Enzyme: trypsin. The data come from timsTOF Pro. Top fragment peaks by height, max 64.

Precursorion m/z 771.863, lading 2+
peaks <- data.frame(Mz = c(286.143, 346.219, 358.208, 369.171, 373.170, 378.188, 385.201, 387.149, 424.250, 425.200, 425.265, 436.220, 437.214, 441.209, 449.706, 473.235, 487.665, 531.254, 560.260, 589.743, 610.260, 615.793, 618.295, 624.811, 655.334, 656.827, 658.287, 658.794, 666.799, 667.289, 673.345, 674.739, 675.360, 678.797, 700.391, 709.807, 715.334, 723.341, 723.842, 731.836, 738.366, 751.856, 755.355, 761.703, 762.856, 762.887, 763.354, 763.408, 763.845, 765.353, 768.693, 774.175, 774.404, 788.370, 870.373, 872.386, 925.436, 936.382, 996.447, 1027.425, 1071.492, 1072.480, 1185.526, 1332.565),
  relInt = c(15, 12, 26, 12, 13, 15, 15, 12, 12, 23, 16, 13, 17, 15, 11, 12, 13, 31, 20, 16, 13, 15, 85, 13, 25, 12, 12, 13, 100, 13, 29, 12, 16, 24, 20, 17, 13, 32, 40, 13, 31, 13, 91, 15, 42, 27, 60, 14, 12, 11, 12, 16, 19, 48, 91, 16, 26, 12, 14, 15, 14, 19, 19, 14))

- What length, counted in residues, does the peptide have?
  Number of residues: 13.

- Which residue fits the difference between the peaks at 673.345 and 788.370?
  They sit 115.025 apart, and that matches aspartate (D) (residue mass 115.027).

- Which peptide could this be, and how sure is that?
  PLFDSLDHSPQMR
P(correct): 99%
Lower-ranked matches: none in contention

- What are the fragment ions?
  618.295  y5
755.355  y6
378.188  y6(2+)
870.373  y7
1185.526  y10
1332.565  y11
666.799  y11(2+)
723.341  y12(2+)
358.208  b3
473.235  b4
560.260  b5
673.345  b6
788.370  b7
925.436  b8
369.171  y6-H2O(2+)
658.287  y11-NH3(2+)
655.334  b6-H2O
762.856  precursor-H2O(2+)
763.354  precursor-NH3(2+)
658.794  y11-NH3(2+) isotope
723.842  y12(2+) isotope